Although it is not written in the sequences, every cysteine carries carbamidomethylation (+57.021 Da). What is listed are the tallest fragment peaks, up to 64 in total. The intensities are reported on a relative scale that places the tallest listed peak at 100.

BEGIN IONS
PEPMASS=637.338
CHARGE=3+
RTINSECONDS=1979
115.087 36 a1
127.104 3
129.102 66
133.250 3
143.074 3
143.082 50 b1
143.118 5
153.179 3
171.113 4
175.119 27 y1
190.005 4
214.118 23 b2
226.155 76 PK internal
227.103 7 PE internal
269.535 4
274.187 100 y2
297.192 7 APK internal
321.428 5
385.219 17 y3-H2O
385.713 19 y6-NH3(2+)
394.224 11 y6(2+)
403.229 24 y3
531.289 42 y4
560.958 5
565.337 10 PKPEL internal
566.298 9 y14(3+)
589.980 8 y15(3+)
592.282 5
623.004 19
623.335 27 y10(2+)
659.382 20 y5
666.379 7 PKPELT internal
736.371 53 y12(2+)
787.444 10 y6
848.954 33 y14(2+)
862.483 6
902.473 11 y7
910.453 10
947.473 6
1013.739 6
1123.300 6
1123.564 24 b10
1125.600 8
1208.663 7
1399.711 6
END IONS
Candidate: [+43.0058]-VAPKPELTEDQKQEVR
Posterior probability: 99%
Explained intensity: 78% | Species: Homo sapiens | Residues whose order the peaks leave open: P3-K4, P5-E6, L7-E9

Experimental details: Sample source (organism): Homo sapiens. Proteins were proteolysed with trypsin. Spectra were acquired by HCD fragmentation.